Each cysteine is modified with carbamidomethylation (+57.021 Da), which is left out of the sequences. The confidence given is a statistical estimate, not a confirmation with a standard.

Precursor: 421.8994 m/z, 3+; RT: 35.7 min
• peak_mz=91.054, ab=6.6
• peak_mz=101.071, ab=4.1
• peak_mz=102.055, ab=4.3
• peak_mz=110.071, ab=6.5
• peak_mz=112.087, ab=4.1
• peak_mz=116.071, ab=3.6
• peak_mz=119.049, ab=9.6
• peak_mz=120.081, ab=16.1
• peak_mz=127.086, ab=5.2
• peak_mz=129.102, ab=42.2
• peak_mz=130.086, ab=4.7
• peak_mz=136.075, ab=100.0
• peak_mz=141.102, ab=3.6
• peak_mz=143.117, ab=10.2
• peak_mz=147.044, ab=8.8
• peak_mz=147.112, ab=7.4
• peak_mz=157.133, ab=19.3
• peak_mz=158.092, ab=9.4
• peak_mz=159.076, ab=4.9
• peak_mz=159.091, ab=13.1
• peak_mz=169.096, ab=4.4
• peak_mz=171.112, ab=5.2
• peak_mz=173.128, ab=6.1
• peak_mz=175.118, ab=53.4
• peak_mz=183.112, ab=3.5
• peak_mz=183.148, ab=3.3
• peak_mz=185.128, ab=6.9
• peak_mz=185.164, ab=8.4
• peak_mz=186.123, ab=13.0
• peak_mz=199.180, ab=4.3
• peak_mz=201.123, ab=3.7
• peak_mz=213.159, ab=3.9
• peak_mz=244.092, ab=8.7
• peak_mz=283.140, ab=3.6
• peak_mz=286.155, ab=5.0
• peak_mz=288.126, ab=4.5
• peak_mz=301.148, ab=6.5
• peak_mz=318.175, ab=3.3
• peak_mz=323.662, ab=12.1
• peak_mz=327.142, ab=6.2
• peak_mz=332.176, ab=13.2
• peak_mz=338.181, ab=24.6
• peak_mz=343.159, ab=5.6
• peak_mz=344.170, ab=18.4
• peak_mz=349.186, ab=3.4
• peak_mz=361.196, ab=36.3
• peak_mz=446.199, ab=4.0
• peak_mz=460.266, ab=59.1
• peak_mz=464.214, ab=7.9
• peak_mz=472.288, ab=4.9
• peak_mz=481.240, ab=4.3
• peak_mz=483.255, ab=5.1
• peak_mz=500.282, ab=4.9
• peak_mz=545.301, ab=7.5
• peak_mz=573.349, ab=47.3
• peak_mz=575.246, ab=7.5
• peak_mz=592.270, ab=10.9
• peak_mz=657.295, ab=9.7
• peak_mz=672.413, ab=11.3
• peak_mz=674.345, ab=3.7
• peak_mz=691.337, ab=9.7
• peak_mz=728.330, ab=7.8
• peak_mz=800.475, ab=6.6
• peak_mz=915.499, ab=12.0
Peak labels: y1 +R 175.118; y2 +W 361.196; y3 +V 460.266; y4 +L 573.349; y5 +V 672.413; y6 +Q 800.475; y7 +D 915.499; b3 +YGK 349.186; b4 +D 464.214; b5 +Q 592.270; b6 +V 691.337; y1-NH3 158.092; y2-NH3 344.170; b4-H2O 446.199; b5-NH3 575.246; b5-NH3^2 288.126; int(VL-CO) 185.164; int(GK) 186.123; int(VL) 213.159; int(DQ) 244.092; int(VW) 286.155; int(GKD) 301.148; int(DQV) 343.159; Q immonium 101.071; R-NH3 immonium 112.087; Y immonium 136.075; W immonium 159.091
Leading candidate: YGKDQVLVWR
Conf.: near certain
Formula: C59H90N16O15
Precursor error: -0.6 ppm
Bonds covered: 7 of 9
Protein match: Phosphoglycerate mutase (PGAM_6, B7FU06)
Taxon: Phaeodactylum tricornutum
Precursor neutral mass: 1262.676 Da
Order taken from the database: Y1-K3

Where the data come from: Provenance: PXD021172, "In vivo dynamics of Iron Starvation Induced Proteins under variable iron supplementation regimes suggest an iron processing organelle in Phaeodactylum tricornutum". The analysed material came from Phaeodactylum tricornutum. The sample: material: cells. Protease for the digest: trypsin. The mass spectrometer used for acquisition was Q Exactive Plus.